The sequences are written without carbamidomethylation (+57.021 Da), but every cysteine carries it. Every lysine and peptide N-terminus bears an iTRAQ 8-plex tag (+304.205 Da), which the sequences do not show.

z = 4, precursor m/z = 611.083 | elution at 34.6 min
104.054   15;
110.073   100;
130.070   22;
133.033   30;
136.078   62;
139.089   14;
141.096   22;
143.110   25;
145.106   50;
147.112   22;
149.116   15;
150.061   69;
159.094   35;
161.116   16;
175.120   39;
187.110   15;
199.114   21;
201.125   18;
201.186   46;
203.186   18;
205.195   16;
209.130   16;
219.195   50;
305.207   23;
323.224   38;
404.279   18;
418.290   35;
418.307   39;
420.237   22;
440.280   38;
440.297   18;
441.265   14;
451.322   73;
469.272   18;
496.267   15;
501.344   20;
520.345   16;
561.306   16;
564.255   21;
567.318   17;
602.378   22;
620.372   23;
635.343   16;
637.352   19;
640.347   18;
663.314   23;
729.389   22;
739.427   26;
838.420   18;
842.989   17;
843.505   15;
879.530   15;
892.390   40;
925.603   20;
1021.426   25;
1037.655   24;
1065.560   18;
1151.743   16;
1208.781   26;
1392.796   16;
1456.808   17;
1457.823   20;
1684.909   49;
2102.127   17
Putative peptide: KSTIIGVIEGGDVMEER
Estimated confidence: probable
Other candidates: none
Chemical formula: C91[13C]14H181N27[15N]2O34S
Share of listed intensity explained: 13%
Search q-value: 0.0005
Protein's organism: Felis catus
Observed mass: 2440.303 Da
Order not fixed by the main ion series: K1-T3, V7-I8, G10-D12, M14-E16
Peak labels: 104.054 -> Imm-M, 175.120 -> y1+, 564.255 -> y4+, 663.314 -> y5+, 892.390 -> y8+, 925.603 -> b3+, 1021.426 -> y9+, 1151.743 -> b5+, 1208.781 -> b6+

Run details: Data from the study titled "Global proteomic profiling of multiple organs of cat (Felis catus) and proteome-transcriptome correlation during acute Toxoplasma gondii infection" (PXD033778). organism=Felis catus. Conditions of this sample: time: 7 days post-infection. Proteins were cut into peptides with trypsin. The mass spectrometer was TripleTOF 5600.